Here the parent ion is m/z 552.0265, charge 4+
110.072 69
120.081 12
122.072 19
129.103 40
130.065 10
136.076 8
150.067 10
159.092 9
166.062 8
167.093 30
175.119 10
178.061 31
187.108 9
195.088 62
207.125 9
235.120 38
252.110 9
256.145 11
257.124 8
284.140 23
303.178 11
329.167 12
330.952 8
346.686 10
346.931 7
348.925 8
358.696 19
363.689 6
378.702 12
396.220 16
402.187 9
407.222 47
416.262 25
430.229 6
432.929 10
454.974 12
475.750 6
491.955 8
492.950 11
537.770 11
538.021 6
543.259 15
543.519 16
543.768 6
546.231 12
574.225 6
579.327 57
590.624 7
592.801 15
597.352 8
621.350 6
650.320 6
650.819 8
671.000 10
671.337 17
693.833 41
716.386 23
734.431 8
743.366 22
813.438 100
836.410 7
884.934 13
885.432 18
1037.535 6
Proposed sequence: GHGGKPWVSDFSHPHYLAGR
Conf.: 99%
Elemental formula: C101H141N31O26
Theoretical neutral mass: 2204.0664 Da
Bond coverage: 17 of 19
Measured neutral mass: 2204.077 Da
Peak identities: y_7 at 813.438 | imm H at 110.072 | b_2 at 195.088 | y_5 at 579.327 | y_7++ at 407.222 | y_12++ at 693.833 | HP internal at 235.120 | a_2 at 167.093 | y_4 at 416.262 | PW internal at 284.140 | y_6 at 716.386 | y_13++ at 743.366 | y_6++ at 358.696 | y_15++ isotope at 885.432 | y_18+++ isotope at 671.337 | y_10++ at 592.801 | y_15++ at 884.934 | imm F at 120.081 | y_3 at 303.178 | PW-CO internal at 256.145 | y_19++++ at 537.770 | y_18+++ at 671.000 | y_1 at 175.119 | HP-CO internal at 207.125 | b_3 at 252.110 | imm W at 159.092 | VS internal at 187.108 | imm Y at 136.076 | y_11++ isotope at 650.819 | y_14++ at 836.410 | y_8++ at 475.750 | y_11++ at 650.320 | y_9 at 1037.535 | y_19++++ isotope at 538.021

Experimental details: Origin (species): Homo sapiens. The experiment used HCD for fragmentation.